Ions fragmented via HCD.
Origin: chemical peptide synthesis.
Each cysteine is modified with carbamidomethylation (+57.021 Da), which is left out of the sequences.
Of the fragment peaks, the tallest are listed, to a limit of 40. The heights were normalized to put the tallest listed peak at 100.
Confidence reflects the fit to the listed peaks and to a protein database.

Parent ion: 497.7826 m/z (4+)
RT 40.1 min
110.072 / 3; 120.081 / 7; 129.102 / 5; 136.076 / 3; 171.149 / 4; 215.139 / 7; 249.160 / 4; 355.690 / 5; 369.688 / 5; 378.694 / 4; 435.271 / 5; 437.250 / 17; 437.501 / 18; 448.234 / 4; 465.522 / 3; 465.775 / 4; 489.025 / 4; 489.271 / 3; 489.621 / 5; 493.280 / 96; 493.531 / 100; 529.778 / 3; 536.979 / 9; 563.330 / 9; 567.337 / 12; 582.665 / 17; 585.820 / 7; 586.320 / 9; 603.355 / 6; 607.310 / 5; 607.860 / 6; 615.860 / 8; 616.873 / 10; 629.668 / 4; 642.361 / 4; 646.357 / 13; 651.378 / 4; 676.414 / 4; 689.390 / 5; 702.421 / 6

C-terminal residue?
R, arginine.

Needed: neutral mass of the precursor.
A neutral mass of 1987.101 Da follows from (m/z − 1.00728) × 4.

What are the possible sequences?
EIHAAPHVSEKLIQLFR
Match confidence: almost certain, 99%

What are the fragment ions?
110.072  imm. H
120.081  imm. F
215.139  a2
369.688  b7-18^2+
378.694  b7^2+
435.271  y3
437.250  y15^4+
437.501  y15^4+ M+1
465.522  y16^4+
465.775  y16^4+ M+1
489.621  y12^3+
493.280  precursor-18^4+
493.531  precursor-17^4+
536.979  y14^3+
563.330  y4
567.337  y9^2+
582.665  y15^3+
607.860  y10-18^2+
616.873  y10^2+
676.414  y5